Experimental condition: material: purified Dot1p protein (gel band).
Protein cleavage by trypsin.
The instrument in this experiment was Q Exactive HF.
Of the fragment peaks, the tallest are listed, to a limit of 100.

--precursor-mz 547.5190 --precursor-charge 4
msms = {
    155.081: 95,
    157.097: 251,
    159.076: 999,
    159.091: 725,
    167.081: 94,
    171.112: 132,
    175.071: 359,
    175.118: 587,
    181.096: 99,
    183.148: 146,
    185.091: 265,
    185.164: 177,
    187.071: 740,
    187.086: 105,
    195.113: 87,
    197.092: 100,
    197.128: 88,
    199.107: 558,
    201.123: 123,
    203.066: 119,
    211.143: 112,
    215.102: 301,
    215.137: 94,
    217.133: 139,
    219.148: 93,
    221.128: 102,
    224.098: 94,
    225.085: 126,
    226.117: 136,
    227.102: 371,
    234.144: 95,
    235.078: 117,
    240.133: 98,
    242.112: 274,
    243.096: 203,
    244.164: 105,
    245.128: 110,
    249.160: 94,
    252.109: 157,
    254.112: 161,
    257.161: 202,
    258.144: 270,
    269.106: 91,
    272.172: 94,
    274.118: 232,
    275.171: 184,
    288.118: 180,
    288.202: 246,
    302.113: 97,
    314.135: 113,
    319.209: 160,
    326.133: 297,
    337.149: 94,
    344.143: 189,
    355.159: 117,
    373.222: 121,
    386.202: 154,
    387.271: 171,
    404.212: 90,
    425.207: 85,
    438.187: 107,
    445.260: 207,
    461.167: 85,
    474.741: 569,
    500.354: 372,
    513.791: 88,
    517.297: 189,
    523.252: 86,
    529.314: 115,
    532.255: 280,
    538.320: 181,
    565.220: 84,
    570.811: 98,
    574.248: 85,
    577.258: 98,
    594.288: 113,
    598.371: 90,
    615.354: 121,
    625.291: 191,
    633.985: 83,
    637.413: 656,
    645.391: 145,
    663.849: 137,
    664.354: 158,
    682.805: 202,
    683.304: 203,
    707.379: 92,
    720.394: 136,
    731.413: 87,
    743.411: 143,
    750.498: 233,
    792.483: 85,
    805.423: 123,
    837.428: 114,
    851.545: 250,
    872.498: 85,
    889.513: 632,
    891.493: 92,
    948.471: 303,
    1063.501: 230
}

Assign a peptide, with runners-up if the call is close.
DATPESM(+15.99)LWNHPFKLEQK
ID confidence: 99%
Other possibilities: none found

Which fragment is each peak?
y(2) at 275.171, y(3) at 404.212, y(4) at 517.297, y(5) at 645.391, y(7) at 889.513, y(7)^2+ at 445.260, y(8)^2+ at 513.791, y(9)^2+ at 570.811, y(10)^2+ at 663.849, y(11)^2+ at 720.394, y(13)^2+ at 837.428, y(15)^3+ at 633.985, b(2) at 187.071, b(3) at 288.118, y(2)-18 at 257.161, y(2)-17 at 258.144, y(3)-18 at 386.202, y(13)-64^2+ at 805.423, a(2) at 159.076, PES internal at 314.135, PFK internal at 373.222, WNH internal at 438.187, PESM(+15.99) internal at 461.167, PFKLEQ internal at 743.411, immonium W at 159.091, y(10)^2+ iso1 at 664.354

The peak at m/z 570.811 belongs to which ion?
Identity of m/z 570.811: y(9)^2+ - the last 9 residues (NHPFKLEQK), charge 2+.

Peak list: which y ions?
y2, y3, y4, y5, y7, y8, y9, y10, y11, y13 and y15.

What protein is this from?
DUB-associated factor 1 (DUF1, Q99247), residues 726 to 743.

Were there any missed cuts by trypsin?
The count is 1, after K14.